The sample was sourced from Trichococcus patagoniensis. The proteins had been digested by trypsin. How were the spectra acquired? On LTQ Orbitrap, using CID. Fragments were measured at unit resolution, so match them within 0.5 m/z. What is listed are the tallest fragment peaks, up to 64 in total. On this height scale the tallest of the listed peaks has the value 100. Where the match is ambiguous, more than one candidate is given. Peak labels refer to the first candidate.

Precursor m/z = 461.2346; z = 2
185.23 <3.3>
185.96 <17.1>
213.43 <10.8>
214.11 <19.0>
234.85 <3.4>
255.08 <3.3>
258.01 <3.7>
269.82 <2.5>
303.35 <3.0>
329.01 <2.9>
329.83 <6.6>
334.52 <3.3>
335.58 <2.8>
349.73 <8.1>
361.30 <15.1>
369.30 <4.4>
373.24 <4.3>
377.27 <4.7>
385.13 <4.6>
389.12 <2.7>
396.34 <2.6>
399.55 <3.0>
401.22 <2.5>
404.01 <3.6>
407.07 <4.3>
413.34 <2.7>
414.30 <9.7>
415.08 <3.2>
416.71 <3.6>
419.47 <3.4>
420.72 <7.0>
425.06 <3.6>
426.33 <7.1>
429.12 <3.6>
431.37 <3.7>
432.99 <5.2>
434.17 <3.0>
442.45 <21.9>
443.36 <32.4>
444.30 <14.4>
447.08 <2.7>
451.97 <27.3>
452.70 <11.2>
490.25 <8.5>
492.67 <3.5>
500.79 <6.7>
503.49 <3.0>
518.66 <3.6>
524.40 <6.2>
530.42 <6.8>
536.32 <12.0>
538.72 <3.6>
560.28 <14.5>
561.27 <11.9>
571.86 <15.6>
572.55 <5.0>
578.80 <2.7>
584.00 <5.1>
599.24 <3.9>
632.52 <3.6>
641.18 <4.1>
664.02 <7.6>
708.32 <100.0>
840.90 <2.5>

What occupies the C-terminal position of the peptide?
Arginine, written R.

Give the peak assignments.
{"490.25": "y3", "561.27": "y4", "708.32": "y5", "214.11": "b2", "361.30": "b3", "414.30": "b4-H2O"}

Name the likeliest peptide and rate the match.
NVFAWER, probability 0.85

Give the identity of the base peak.
At m/z 708.32 the ion is y5, which denotes the last 5 residues (FAWER), charge 1+.

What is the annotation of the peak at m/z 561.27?
At m/z 561.27 the ion is y4, which denotes the last 4 residues (AWER), charge 1+.